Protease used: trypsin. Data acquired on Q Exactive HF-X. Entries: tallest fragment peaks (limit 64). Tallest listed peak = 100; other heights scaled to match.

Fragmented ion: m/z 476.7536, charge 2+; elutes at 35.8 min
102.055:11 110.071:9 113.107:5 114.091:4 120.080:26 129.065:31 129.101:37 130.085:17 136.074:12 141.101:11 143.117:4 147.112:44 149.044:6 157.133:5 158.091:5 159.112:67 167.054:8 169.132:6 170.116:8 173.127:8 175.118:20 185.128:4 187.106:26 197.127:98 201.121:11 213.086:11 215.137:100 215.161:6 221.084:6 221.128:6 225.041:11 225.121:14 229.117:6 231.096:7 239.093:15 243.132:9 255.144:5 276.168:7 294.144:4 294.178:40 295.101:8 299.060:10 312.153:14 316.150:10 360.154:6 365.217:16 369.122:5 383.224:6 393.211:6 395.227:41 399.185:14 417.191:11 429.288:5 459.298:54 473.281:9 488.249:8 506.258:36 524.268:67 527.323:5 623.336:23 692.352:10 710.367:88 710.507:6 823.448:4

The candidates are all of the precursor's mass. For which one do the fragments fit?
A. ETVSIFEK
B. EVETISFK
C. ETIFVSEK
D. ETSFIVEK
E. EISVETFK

E.

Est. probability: 99%
Labelled peaks: 102.055 [a(1)], 120.080 [Imm-F], 129.101 [y(1)-H2O], 130.085 [y(1)-NH3], 147.112 [y(1)], 159.112 [internal-SV-CO], 173.127 [internal-IS-CO], 187.106 [internal-SV], 201.121 [internal-IS], 213.086 [internal-ET-H2O], 215.137 [a(2)], 225.121 [b(2)-H2O], 229.117 [internal-VE], 231.096 [internal-ET], 243.132 [b(2)], 276.168 [y(2)-H2O], 294.178 [y(2)], 312.153 [b(3)-H2O], 316.150 [internal-SVE], 395.227 [y(3)], 506.258 [y(4)-H2O], 524.268 [y(4)], 623.336 [y(5)], 692.352 [y(6)-H2O], 710.367 [y(6)], 823.448 [y(7)]